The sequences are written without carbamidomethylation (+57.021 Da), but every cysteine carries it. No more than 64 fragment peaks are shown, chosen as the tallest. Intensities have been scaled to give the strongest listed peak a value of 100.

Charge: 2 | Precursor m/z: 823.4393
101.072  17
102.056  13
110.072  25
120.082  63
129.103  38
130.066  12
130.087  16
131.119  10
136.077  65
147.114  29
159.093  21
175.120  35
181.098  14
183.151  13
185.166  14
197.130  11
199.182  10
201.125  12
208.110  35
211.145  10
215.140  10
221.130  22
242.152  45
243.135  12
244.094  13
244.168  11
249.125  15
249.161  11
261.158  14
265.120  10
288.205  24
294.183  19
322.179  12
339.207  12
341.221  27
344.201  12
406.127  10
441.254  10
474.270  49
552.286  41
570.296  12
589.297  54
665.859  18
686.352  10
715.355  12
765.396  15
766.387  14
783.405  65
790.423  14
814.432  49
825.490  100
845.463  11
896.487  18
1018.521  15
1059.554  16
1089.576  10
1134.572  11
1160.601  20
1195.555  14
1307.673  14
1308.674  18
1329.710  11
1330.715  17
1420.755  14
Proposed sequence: QPIFTYIPPN(+0.98)GELR [firm, 99%]
Modifications: deamidation on N10
Mass error: +7.8 ppm
Intensity explained: 53%
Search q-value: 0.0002
Protein's organism: Candida albicans
Stretches of unproven order: Q1-P2, G11-E12
Matched peaks: y1 175.12 | y2 288.21 | y4 474.27 | y5 589.30 | y6 686.35 | y7 783.41 | y8 896.49 | y9 1059.55 | y10 1160.60 | y11 1307.67 | y12 1420.76 | b3 339.21 | y7-H2O 765.40 | b2-H2O 208.11 | b3-NH3 322.18 | b5-NH3 570.30 | b7-H2O 845.46 | a1 101.07 | p-H2O^2+ 814.43 | internal PI-CO 183.15 | internal PI 211.15 | internal EL-CO 215.14 | internal FT-CO 221.13 | internal EL 243.14 | internal FT 249.13 | internal TY 265.12 | E immonium 102.06 | F immonium 120.08 | Y immonium 136.08 | y11 isotope 1308.67

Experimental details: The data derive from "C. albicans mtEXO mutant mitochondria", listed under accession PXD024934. The sample originates from Candida albicans. Conditions of this sample: material: isolated mitochondria; extract: FASP trypsin digest. Digestion was done with trypsin. Spectra were recorded on LTQ Orbitrap Elite using HCD fragmentation.